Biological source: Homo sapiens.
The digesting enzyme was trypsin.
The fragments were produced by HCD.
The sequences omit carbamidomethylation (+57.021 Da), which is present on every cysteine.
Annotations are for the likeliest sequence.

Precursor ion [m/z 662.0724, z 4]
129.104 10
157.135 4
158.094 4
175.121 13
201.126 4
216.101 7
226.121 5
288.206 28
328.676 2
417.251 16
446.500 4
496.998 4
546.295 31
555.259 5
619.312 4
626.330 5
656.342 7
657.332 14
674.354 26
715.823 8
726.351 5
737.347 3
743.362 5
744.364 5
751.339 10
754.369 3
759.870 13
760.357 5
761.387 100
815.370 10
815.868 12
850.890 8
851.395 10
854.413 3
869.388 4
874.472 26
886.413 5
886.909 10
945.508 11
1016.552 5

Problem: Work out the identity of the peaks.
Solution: y1 175.121, y2 288.206, y3 417.251, y4 546.295, y5 674.354, y6 761.387, y7 874.472, y8 945.508, y9 1016.552, b12++ 715.823, b13++ 751.339, b14++ 815.370, b15++ 850.890, b16++ 886.413, y1-NH3 158.094, y5-H2O 656.342, y5-NH3 657.332, y5-H2O++ 328.676, y6-NH3 744.364, a2 201.126, SQ internal 216.101, b14++ M+1 815.868, b15++ M+1 851.395, b16++ M+1 886.909

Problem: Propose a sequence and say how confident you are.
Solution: LDKM(ox)EQDERGPDAQAAISQEELR (almost certain)

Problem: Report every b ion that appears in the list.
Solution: b12, b13, b14, b15 and b16.

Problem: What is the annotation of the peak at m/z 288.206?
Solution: m/z 288.206 is labelled y2, which refers to the last 2 residues (LR), charge 1+.

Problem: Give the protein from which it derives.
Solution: Visual system homeobox 2 (VSX2, P58304), residues 280 to 302.